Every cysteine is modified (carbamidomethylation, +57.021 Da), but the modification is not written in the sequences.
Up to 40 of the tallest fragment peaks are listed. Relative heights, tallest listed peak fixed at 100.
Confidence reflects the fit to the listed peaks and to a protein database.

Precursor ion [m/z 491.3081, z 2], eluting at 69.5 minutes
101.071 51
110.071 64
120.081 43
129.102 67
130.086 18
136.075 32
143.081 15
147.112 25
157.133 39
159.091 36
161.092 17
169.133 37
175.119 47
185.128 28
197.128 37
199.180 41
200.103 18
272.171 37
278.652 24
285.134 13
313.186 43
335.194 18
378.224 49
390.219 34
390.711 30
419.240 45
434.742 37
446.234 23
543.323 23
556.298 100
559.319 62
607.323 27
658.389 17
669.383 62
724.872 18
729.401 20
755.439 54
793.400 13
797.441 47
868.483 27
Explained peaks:
m/z 101.071: Q immonium
m/z 129.102: y1-H2O
m/z 130.086: y1-NH3
m/z 147.112: y1
m/z 199.180: a2
m/z 378.224: y8(2+)
m/z 446.234: y5
m/z 559.319: y6
m/z 658.389: y7
m/z 755.439: y8
Peptide call: IIPVIGQGGK (confidence 99%)
Mods: none; Mass error: -0.2 ppm; Matched intensity: 28%; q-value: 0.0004; Species: Mus musculus
Likely co-fragmented peptide: LAQIHFPR [z=2] - y1 175.119, b2 185.128, y2 272.171, b3 313.186, y3 419.240, y4 556.298, y5 669.383, y6 797.441, y7 868.483

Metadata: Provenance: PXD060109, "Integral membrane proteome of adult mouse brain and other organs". The sample comes from Mus musculus. The sample: genotype: wild type; material: lung; extract: integral membrane fraction (carbonate-extracted); time: adult. The protease used was trypsin.